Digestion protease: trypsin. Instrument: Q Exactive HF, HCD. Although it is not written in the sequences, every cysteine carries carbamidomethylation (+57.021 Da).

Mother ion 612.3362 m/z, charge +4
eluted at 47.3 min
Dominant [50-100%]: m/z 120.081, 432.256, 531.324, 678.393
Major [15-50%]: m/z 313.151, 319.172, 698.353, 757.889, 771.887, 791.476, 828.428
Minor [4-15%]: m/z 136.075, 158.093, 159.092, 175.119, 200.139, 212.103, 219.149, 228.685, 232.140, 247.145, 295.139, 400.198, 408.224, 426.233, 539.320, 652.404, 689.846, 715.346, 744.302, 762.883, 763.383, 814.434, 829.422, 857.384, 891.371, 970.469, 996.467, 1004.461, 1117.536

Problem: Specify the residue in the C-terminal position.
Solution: R (arginine).

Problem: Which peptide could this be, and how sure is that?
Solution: PNTILLPHHADADFLLFVLSGR
Estimated probability: 0.99

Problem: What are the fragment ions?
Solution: imm(F) = 120.081, y1-NH3 = 158.093, y1 = 175.119, b2 = 212.103, int. FV-CO = 219.149, y2 = 232.140, int. FV = 247.145, b3-H2O = 295.139, b3 = 313.151, y3 = 319.172, b4-H2O = 408.224, b4 = 426.233, y4 = 432.256, y5 = 531.324, b5 = 539.320, b6 = 652.404, y6 = 678.393, b13-NH3(2+) = 689.846, b13(2+) = 698.353, b14-H2O(2+) = 762.883, b14-H2O(2+) isotope = 763.383, b14(2+) = 771.887, y7 = 791.476, b15(2+) = 828.428

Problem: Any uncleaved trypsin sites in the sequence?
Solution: No.

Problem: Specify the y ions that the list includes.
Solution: y1, y2, y3, y4, y5, y6 and y7.

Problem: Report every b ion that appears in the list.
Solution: b2, b3, b4, b5, b6, b13, b14 and b15.